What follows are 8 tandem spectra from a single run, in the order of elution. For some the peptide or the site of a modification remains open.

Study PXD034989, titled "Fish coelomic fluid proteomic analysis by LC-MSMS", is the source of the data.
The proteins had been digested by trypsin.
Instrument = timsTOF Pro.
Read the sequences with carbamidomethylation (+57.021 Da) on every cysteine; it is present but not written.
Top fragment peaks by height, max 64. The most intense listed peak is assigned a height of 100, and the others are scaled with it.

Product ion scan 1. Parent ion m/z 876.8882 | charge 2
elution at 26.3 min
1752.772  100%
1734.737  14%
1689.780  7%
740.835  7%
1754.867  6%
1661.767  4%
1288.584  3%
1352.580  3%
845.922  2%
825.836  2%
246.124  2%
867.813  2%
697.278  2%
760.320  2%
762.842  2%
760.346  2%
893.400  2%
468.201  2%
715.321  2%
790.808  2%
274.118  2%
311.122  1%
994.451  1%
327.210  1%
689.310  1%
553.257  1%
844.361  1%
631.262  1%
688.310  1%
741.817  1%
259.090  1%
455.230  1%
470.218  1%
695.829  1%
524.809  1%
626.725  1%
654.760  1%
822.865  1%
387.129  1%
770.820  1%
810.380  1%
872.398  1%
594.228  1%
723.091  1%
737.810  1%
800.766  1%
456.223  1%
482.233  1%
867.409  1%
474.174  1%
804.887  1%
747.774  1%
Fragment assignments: 893.40 y8, 994.45 y9, 274.12 b2, 468.20 b4, 1288.58 b11, 688.31 b12 2+, 246.12 a2, 1752.77 precursor
Assignment: CLGHQYTLAEDSACK
Confidence: 90%
Competing matches: n/a

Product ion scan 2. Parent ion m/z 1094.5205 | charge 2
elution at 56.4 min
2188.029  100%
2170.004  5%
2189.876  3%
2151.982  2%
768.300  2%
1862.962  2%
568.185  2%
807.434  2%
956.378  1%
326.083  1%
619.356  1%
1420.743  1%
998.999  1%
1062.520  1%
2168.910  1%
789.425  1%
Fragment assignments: 326.08 y2, 568.19 y4, 768.30 y6, 956.38 y8, 619.36 b6, 807.43 b8, 1420.74 b14, 1862.96 b18, 789.43 b8-H2O, 1062.52 precursor-CH4SO 2+, 2188.03 precursor
Assignment: LSHPALSTPLSQSTSLNQCM[Oxidation]
Confidence: 90%
Competing matches: n/a

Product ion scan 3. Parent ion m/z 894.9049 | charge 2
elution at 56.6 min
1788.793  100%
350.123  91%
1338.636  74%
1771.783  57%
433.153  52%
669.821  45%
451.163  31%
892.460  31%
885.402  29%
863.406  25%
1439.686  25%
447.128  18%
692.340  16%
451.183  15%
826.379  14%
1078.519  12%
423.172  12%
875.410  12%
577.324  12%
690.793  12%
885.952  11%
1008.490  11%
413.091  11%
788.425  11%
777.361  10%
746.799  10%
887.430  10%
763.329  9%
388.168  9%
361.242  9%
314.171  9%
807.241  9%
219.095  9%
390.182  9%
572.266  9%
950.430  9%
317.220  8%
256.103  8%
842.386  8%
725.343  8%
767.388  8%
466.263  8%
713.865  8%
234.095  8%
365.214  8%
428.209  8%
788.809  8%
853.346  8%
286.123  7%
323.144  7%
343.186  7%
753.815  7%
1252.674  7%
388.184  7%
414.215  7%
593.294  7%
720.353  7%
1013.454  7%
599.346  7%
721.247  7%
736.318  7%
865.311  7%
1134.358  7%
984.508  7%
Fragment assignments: 361.24 y3, 577.32 y5, 692.34 y6, 892.46 y8, 1078.52 y10, 1338.64 y12, 669.82 y12 2+, 1439.69 y13, 720.35 y13 2+, 350.12 b3, 451.16 b4, 286.12 b3-CH4SO, 433.15 b4-H2O, 423.17 a4, 1788.79 precursor
Assignment: MAM[Oxidation]TPYADSLDSETLK
Confidence: 65%
Competing matches: M[Oxidation]AMTPYADSLDSETLK - 20%
The peaks do not settle the modification site.

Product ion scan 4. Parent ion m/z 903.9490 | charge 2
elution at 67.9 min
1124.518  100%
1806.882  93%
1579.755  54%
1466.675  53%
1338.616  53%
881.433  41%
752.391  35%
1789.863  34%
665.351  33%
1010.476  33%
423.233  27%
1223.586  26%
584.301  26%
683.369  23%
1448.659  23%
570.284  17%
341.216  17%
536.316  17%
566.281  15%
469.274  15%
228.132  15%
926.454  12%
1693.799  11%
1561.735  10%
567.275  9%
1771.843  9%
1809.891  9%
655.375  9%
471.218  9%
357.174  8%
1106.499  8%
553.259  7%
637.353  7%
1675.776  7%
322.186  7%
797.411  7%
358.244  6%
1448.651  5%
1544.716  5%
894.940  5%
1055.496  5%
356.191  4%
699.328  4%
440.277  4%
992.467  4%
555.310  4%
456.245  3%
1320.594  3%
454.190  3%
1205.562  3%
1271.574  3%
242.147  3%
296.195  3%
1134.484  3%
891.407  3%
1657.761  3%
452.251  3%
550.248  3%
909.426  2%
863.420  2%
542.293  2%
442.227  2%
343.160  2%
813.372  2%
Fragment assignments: 322.19 y2, 423.23 y3, 536.32 y4, 752.39 y6, 881.43 y7, 1010.48 y8, 1124.52 y9, 1223.59 y10, 1338.62 y11, 1466.68 y12, 1579.76 y13, 1693.80 y14, 228.13 b2, 341.22 b3, 469.27 b4, 584.30 b5, 683.37 b6, 797.41 b7, 926.45 b8, 1055.50 b9, 1271.57 b11, 863.42 y7-H2O, 992.47 y8-H2O, 1106.50 y9-H2O, 1320.59 y11-H2O, 1448.66 y12-H2O, 1561.74 y13-H2O, 1675.78 y14-H2O, 452.25 b4-NH3, 567.28 b5-NH3, 909.43 b8-NH3, 655.38 a6, 894.94 precursor-H2O 2+, 1806.88 precursor, 242.15 internal-IQ, 343.16 internal-QDV, 356.19 internal-NIQ, 357.17 internal-IQD, 456.25 internal-IQDV, 471.22 internal-NIQD
Assignment: INIQDVNEESELTFR
Confidence: 99%
Competing matches: n/a

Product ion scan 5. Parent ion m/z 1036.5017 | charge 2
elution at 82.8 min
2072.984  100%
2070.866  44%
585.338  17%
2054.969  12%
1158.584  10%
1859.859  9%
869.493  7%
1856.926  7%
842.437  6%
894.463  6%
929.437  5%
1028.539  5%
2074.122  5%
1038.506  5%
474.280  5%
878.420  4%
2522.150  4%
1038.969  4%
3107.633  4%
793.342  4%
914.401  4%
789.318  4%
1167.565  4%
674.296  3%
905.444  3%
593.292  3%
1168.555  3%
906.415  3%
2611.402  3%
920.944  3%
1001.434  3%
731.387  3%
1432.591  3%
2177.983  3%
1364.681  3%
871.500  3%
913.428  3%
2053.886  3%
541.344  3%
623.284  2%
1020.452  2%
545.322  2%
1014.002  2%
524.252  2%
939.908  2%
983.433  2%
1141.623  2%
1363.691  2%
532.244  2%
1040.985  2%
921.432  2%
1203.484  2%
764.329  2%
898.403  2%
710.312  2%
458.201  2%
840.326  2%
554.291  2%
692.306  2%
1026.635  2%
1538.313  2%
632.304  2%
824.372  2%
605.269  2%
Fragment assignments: 474.28 y3, 545.32 y4, 869.49 y7, 1158.58 y10, 929.44 y16 2+, 623.28 b5, 710.31 b6, 914.40 b8, 1001.43 b9, 1203.48 b11, 458.20 b4-H2O, 605.27 b5-H2O, 692.31 b6-H2O, 983.43 b9-H2O
Assignment: LTCTFSGFSSDPNLAWIR
Confidence: 90%
Competing matches: n/a

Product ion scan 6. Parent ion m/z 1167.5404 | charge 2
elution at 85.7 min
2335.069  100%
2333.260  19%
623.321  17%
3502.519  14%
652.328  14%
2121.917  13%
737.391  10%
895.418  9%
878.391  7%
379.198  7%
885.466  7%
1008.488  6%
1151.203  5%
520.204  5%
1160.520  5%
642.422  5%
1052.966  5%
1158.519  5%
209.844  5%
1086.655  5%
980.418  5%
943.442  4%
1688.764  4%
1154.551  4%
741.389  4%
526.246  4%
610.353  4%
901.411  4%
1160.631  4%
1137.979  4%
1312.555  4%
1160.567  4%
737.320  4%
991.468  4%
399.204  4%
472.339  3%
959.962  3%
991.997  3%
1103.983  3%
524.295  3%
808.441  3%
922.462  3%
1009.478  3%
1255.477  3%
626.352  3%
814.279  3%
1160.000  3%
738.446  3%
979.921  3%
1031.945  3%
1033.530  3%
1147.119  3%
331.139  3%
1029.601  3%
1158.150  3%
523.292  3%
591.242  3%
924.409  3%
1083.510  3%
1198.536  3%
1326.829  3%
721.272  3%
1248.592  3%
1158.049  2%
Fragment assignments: 379.20 y3, 623.32 y5, 1083.51 y9, 1198.54 y10, 979.92 y16 2+, 2121.92 y17, 523.29 b4, 652.33 b5, 895.42 b7, 1008.49 b8, 591.24 y10-NH3 2+, 1052.97 y17-NH3 2+, 878.39 b7-NH3, 991.47 b8-NH3, 1158.52 precursor-H2O 2+, 520.20 internal-FENE, 980.42 y16 2+ isotope
Assignment: VLYFENELQDCNSVLMMTK
Confidence: 99%
Competing matches: n/a

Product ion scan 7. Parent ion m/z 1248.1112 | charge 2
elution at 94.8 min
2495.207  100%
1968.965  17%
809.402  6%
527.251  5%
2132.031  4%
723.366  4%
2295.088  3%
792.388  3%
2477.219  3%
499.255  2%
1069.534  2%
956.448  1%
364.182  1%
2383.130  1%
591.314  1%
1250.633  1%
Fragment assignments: 591.31 y5, 809.40 y7, 956.45 y8, 1069.53 y9, 1968.97 y17, 2132.03 y18, 2295.09 y19, 364.18 b3, 527.25 b4, 723.37 b6, 792.39 b7-H2O, 499.26 a4, 2495.21 precursor
Assignment: ISYYPVSPNYEILM[Oxidation]FATDVTR
Confidence: 90%
Competing matches: n/a

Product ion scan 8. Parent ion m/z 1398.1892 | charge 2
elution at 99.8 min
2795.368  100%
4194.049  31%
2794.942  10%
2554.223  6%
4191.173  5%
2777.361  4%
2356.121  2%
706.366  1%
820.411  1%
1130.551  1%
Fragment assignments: 706.37 y6, 820.41 y7, 1130.55 y9, 2356.12 y20, 2554.22 y22, 2795.37 precursor
Assignment: QLPTPDIMQLWGDAVFYNPDFISK
Confidence: 60%
Competing matches: n/a